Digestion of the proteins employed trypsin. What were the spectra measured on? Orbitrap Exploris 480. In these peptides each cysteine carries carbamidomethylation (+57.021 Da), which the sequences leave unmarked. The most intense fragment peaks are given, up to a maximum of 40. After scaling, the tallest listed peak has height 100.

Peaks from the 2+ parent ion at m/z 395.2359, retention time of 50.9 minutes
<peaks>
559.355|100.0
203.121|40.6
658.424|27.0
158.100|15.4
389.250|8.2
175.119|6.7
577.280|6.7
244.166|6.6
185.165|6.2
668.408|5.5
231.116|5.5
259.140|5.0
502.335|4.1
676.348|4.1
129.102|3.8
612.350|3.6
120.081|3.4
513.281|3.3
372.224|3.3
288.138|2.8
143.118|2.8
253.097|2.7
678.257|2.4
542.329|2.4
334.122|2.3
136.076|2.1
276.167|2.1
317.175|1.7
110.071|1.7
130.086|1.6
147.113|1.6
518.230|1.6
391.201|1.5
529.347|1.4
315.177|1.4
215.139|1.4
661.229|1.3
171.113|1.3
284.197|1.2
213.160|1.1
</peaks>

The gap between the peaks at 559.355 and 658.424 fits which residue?
The distance between the peaks is 99.069, which fits the residue mass of valine (V), 99.068.

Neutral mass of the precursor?
788.457 Da [(m/z − 1.00728) × 2].

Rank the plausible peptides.
MVGIITR (near certain, 99%)

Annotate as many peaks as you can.
y5+ = 559.36; a2+ = 203.12; y6+ = 658.42; y3+ = 389.25; y1+ = 175.12; b2+ = 231.12; y2-NH3+ = 259.14; y4+ = 502.34; y3-NH3+ = 372.22; b3+ = 288.14; int(GI-CO) = 143.12; y5-NH3+ = 542.33; y2+ = 276.17; int(IT) = 215.14; int(GI) = 171.11; int(GII) = 284.20

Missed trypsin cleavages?
Missed sites: 0.

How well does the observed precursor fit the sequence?
Computed m/z 395.2362, giving -0.8 ppm error.

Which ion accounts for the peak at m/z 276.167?
Peak m/z 276.167 -> y2+: the last 2 residues (TR), charge 1+.